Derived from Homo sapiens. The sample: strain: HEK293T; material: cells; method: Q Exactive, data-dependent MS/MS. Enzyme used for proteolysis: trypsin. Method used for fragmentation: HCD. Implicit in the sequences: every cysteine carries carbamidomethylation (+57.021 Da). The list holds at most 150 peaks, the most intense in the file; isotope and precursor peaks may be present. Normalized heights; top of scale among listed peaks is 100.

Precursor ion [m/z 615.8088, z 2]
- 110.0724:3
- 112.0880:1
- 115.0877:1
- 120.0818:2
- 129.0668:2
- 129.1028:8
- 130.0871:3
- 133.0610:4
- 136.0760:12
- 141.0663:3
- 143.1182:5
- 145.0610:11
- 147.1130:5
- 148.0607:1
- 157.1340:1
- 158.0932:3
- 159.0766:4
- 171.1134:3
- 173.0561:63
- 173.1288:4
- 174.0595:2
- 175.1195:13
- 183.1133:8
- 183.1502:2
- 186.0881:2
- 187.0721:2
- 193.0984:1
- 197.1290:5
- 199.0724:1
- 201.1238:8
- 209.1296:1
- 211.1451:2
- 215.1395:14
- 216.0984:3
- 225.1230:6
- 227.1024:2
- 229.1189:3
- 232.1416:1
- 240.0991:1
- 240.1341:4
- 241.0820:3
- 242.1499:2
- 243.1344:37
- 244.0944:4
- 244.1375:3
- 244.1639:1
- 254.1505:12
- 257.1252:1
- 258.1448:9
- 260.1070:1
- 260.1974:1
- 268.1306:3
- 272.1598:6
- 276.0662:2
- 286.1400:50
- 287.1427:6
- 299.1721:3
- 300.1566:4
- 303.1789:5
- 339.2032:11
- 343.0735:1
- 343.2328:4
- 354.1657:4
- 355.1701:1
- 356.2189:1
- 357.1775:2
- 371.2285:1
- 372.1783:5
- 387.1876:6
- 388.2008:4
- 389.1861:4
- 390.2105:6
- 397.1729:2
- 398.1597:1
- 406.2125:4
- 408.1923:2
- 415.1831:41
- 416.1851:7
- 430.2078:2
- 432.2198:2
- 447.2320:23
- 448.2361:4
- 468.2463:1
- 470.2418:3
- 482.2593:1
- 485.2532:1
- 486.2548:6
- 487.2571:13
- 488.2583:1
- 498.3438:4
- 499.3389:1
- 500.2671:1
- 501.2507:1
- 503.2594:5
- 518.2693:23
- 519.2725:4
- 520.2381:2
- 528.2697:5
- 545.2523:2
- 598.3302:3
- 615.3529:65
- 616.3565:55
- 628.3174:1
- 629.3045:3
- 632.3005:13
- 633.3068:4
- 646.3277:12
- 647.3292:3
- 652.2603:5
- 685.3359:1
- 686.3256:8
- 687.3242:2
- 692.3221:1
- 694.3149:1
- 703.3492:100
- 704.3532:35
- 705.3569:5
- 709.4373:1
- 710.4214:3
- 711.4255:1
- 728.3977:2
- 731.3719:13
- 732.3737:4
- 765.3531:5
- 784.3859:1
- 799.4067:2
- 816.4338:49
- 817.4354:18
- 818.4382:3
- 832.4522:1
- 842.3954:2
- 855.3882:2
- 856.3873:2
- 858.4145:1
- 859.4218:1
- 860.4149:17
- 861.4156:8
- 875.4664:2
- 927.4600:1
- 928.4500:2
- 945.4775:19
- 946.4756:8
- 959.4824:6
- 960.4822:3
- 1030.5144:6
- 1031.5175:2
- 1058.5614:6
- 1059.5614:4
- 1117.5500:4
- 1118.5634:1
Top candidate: [+43.0058]-ELEIGQAGSQR, probability 0.99
Mods: carbamylation on the N-terminus
Chemical formula: C49H83N17O20
Theoretical neutral mass: 1229.6000 Da
Error: +2.5 ppm
Share of listed intensity explained: 59%
Bonds covered: 10 of 10
Protein's organism: Homo sapiens
Neutral mass: 1229.603 Da
Residues the ladder does not order: none
Fragment assignments: {"703.3492": "y7", "173.0561": "b1", "286.1400": "b2", "816.4338": "y8", "415.1831": "b3", "243.1344": "int(LE)", "704.3532": "y7 M+1", "447.2320": "y4", "518.2693": "y5", "945.4775": "y9", "817.4354": "y8 M+1", "215.1395": "int(LE-CO)", "175.1195": "y1", "646.3277": "y6", "145.0610": "a1", "258.1448": "a2", "686.3256": "y7-NH3", "946.4756": "y9 M+1", "416.1851": "b3 M+1", "1058.5614": "y10", "387.1876": "a3", "225.1230": "int(LE-H2O)", "390.2105": "y3", "287.1427": "b2 M+1", "303.1789": "y2", "528.2697": "b4", "143.1182": "int(IG-CO)", "705.3569": "y7 M+2", "519.2725": "y5 M+1", "300.1566": "int(EIG)", "1059.5614": "y10 M+1", "448.2361": "y4 M+1", "244.1375": "int(LE) M+1", "647.3292": "y6 M+1", "171.1134": "int(IG)", "299.1721": "int(IGQ)", "268.1306": "b2-H2O", "629.3045": "y6-NH3", "216.0984": "int(SQ)", "158.0932": "y1-NH3", "818.4382": "y8 M+2", "186.0881": "int(GQ)", "687.3242": "y7-NH3 M+1", "129.0668": "int(AG)", "174.0595": "b1 M+1", "397.1729": "b3-H2O", "799.4067": "y8-NH3", "430.2078": "y4-NH3", "927.4600": "y9-H2O", "628.3174": "y6-H2O", "257.1252": "int(GQA)", "356.2189": "int(LEI)", "685.3359": "y7-H2O", "784.3859": "b7", "112.0880": "Imm-R-NH3"}
Likely interfering peptide: LSAVEVEAEAGR, 2+, precursor 615.82. Ions: b2 201.1238, y2 232.1416, b3 272.1598, b4 371.2285, y4 432.2198, y5 503.2594, y6 632.3005, y7 731.3719, y8 860.4149, y9 959.4824, y10 1030.5144, y11 1117.5500